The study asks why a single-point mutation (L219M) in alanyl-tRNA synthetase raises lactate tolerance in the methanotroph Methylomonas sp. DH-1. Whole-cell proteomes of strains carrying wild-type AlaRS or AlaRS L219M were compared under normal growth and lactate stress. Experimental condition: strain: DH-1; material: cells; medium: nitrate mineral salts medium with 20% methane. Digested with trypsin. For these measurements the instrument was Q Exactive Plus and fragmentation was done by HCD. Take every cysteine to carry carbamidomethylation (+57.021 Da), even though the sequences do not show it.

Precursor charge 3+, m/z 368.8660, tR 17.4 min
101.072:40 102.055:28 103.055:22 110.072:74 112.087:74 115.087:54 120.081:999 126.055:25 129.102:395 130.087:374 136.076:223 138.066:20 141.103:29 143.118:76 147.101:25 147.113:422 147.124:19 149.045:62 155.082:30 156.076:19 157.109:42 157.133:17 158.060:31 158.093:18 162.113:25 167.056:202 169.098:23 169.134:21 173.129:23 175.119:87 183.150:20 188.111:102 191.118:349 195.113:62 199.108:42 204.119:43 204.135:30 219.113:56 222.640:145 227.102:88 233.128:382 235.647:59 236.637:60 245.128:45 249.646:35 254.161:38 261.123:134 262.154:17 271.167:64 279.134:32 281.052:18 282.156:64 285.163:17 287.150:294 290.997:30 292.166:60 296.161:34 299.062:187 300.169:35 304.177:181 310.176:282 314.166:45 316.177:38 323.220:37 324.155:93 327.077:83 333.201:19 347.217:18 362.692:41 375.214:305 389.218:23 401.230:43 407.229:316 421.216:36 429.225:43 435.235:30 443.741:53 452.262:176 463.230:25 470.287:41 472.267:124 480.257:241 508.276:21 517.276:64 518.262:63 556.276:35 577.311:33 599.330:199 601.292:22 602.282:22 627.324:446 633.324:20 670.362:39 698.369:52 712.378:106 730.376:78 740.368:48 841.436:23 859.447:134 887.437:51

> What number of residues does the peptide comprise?
Its length is 9 residues.

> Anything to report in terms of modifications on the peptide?
No.

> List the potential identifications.
AFRPPEPYK [near certain]

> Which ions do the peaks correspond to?
102.06 [E immonium], 112.09 [R-NH3 immonium], 120.08 [F immonium], 129.10 [y1-H2O], 130.09 [y1-NH3], 136.08 [Y immonium], 147.11 [y1], 188.11 [b3++], 191.12 [a2], 195.11 [internal PP], 199.11 [internal PE-CO], 204.12 [y3++], 219.11 [b2], 227.10 [internal PE], 233.13 [internal PY-CO], 236.64 [b4++], 254.16 [internal RP], 261.12 [internal PY], 285.16 [b5++], 292.17 [y2-H2O], 304.18 [internal FR], 310.18 [y2], 324.16 [internal PPE], 347.22 [a3], 375.21 [b3], 389.22 [y3-H2O], 401.23 [internal FRP], 407.23 [y3], 443.74 [y7++], 472.27 [b4], 480.26 [internal RPPE], 508.28 [y8-H2O++], 517.28 [y8++], 518.26 [y4-H2O], 633.32 [y5], 670.36 [a6], 698.37 [b6], 730.38 [y6]

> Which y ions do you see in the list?
y1, y2, y3, y5, y6, y7 and y8.

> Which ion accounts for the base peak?
The ion at m/z 120.081 is F immonium, corresponding to the immonium ion of phenylalanine.

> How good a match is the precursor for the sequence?
Against the calculated m/z of 368.8661, the error is -0.2 ppm.